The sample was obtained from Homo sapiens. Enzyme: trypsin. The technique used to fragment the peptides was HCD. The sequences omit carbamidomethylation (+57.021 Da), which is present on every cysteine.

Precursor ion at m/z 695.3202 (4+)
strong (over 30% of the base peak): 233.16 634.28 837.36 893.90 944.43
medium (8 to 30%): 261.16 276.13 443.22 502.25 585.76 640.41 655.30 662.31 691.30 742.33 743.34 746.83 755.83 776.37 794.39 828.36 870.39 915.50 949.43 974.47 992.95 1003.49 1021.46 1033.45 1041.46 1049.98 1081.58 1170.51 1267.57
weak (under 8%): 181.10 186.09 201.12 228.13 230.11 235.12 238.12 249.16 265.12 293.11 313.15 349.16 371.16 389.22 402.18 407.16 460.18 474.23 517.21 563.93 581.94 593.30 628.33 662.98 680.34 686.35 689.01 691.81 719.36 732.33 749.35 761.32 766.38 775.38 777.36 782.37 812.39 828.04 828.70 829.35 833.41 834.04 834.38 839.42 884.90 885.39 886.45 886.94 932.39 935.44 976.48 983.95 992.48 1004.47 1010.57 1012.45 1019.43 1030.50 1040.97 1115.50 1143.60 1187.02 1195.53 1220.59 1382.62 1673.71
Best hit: IFQGSFGGPTLYENPHYQSPN(deam)MHR
P(correct): 0.90
Other contenders: none in contention
Modifications: deamidation on N21; Calculated mass: 2777.2656 Da; Precursor mass error: -5.0 ppm; Bonds covered: 18 of 23; Protein's organism: Homo sapiens; Measured neutral mass: 2777.252 Da
Annotation:
837.36	y13(2+)
233.16	a2
634.28	y10(2+)
893.90	y14(2+)
944.43	y15(2+)
755.83	y12(2+)
1033.45	y8
870.39	y7
662.31	y16(3+)
443.22	y3
1267.57	y10
261.16	b2
742.33	y6
655.30	y5
585.76	y9(2+)
828.36	y13-H2O(2+)
1049.98	y18(2+)
974.47	b10-H2O
746.83	y12-H2O(2+)
992.95	y16(2+)
1021.46	y17(2+)
794.39	b8
276.13	int. FQ
691.30	y11(2+)
776.37	b8-H2O
1170.51	y9
1041.46	y18-NH3(2+)
235.12	int. PH
749.35	y19(3+)
983.95	y16-H2O(2+)
885.39	y14-NH3(2+)
992.48	b10
186.09	int. QG
1040.97	y18-H2O(2+)
389.22	b3
680.34	b6
1012.45	y17-H2O(2+)
884.90	y14-H2O(2+)
265.12	int. YE-CO
293.11	int. YE
407.16	int. YEN
1187.02	y21-NH3(2+)
719.36	b7-H2O
313.15	int. QSP
777.36	b8-NH3
1195.53	y21(2+)
1673.71	y13